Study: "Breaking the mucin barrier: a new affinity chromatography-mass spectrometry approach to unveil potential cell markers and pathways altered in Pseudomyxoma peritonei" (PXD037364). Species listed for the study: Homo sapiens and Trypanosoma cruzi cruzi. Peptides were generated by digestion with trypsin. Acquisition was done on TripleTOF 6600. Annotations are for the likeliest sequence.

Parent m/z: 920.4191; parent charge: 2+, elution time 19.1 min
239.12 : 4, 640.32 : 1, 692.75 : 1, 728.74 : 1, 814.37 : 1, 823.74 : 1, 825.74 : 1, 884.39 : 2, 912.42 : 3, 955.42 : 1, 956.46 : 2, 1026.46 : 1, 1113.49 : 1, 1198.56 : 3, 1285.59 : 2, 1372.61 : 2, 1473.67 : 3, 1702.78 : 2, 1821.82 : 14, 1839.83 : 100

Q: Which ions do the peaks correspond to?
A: 640.32: y5, 814.37: y7 +SS, 956.46: y9 +AA, 1198.56: y12 +GGQ, 1285.59: y13 +S, 1372.61: y14 +S, 1473.67: y15 +T, 1702.78: y17 +TQ, 239.12: b2 +HT, 884.39: b9, 955.42: b10 +A, 1026.46: b11 +A, 1113.49: b12 +S, 1839.83: prec

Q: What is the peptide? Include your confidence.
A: HTQTSSGGQAASSHEQAR (very high, 99%)

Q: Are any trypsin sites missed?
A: No.